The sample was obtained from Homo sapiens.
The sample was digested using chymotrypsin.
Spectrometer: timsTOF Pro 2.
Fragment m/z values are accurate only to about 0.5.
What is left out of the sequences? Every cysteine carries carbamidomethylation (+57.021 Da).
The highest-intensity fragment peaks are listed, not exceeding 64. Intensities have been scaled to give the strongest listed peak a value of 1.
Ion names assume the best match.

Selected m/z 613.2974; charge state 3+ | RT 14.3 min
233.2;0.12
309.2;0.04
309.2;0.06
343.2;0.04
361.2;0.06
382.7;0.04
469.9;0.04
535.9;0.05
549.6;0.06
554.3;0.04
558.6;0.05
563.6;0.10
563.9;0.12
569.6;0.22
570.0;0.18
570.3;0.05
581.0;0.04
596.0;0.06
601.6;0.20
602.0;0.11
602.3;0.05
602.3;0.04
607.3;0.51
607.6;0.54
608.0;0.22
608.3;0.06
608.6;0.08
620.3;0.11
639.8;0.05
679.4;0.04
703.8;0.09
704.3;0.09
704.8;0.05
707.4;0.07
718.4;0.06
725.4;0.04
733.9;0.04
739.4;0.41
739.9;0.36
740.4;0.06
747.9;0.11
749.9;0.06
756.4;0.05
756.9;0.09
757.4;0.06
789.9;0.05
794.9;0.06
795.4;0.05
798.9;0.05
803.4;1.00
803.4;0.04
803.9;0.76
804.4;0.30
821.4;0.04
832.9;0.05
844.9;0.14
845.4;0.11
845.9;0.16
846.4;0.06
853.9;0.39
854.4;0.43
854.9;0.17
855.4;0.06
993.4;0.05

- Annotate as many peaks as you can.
  233.2 -> y(2)+ +TL | 361.2 -> y(3)+ +Q | 845.4 -> y(7)+ | 309.2 -> b(3)+ +NGH | 620.3 -> b(6)+ +PTL | 707.4 -> b(7)+ +S | 821.4 -> b(9)+ +GG | 993.4 -> b(11)+ +GD | 703.8 -> b(14)++ +QRE | 739.4 -> b(15)++ +A | 803.4 -> b(16)++ +Q | 853.9 -> b(17)++ +T | 343.2 -> y(3)-H2O+ | 602.3 -> b(6)-H2O+ | 844.9 -> b(17)-H2O++ | 607.6 -> p-H2O+++

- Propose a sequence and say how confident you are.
  1. NGHPTLSGGGDQREAQTL (99%)